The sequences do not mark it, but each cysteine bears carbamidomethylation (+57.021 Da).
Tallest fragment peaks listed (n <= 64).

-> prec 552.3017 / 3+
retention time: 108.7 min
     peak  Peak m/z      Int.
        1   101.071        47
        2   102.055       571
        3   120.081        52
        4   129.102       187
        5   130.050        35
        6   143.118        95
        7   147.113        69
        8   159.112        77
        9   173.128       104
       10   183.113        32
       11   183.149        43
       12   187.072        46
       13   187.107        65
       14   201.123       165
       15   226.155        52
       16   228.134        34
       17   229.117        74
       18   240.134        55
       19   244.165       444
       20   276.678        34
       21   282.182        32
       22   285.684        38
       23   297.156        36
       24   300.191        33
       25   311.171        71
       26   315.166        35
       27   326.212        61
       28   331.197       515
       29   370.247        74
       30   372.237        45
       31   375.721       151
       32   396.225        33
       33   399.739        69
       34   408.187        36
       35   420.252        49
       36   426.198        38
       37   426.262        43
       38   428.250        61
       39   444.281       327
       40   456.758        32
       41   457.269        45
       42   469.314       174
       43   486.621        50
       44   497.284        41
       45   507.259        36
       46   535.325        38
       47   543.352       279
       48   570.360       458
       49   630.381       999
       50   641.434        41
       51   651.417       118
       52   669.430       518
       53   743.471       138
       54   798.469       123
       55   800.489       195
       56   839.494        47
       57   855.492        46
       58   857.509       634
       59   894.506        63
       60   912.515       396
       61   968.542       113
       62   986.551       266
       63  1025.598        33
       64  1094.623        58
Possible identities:
* IINSDEVQSVVNPIK, 40%
* IINSDEVQSVVNIPK, 15%
The peaks leave doubt about the order of one residue pair.
Precursor neutral mass: 1653.883 Da
Identified fragments for the first candidate: 101.071 (Q immonium), 102.055 (E immonium), 129.102 (y1-18), 147.113 (y1), 285.684 (y5(2+)), 428.250 (b4), 570.360 (y5), 669.430 (y6), 1094.623 (y10-18)
Probable co-eluting peptide: KQIVTVEGGLSVISPK, 3+, precursor 552.33. Ions: 244.165 (y2), 331.197 (y3), 370.247 (b3), 444.281 (y4), 469.314 (b4), 543.352 (y5), 630.381 (y6), 743.471 (y7), 798.469 (b7), 800.489 (y8), 855.492 (b8), 857.509 (y9), 912.515 (b9), 986.551 (y10), 1025.598 (b10)

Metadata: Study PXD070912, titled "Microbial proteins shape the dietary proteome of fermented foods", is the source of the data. Cleavage enzyme: trypsin. The spectra come from Orbitrap Exploris 480, and fragmentation was by HCD.